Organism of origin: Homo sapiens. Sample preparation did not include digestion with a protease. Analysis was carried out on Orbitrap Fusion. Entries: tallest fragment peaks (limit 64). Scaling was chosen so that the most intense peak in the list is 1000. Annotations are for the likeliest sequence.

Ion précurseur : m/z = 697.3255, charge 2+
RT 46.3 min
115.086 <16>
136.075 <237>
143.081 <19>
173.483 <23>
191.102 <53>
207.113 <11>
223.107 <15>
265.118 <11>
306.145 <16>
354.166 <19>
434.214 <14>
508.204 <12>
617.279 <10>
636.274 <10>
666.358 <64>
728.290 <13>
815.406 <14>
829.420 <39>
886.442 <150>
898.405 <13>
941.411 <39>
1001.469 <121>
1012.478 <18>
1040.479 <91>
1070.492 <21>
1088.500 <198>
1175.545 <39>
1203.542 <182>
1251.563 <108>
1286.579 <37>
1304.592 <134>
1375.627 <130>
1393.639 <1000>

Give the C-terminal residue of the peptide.
Alanine, i.e. A.

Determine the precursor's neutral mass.
That works out to 1392.636 Da: (m/z − 1.00728) × 2.

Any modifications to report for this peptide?
No, there is none to report.

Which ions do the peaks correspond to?
- 191.102: y2 +TA
- 354.166: y3 +Y
- 666.358: y6 +GRV
- 829.420: y7 +Y
- 886.442: y8 +G
- 1001.469: y9 +D
- 1088.500: y10 +S
- 1251.563: y11 +Y
- 143.081: b2 +AA
- 306.145: b3 +Y
- 508.204: b5 +SD
- 728.290: b7 +GY
- 941.411: b9 +GR
- 1040.479: b10 +V
- 1203.542: b11 +Y
- 1304.592: b12 +T
- 1070.492: y10-H2O
- 617.279: y11-H2O^2
- 1286.579: b12-H2O
- 115.086: a2
- 1012.478: a10
- 1175.545: a11
- 1393.639: p
- 265.118: YT internal
- 434.214: GYGR internal
- 136.075: immonium Y

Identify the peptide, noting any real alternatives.
AAYSDGYGRVYTA, probability 99%

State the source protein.
RNA binding protein fox-1 homolog 2 (RBFOX2, O43251), residues 347 to 359.

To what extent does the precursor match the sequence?
The error is +3.9 ppm relative to the theoretical m/z of 697.3228.

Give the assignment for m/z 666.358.
The peak at m/z 666.358 belongs to y6, i.e. the last 6 residues (GRVYTA), charge 1+.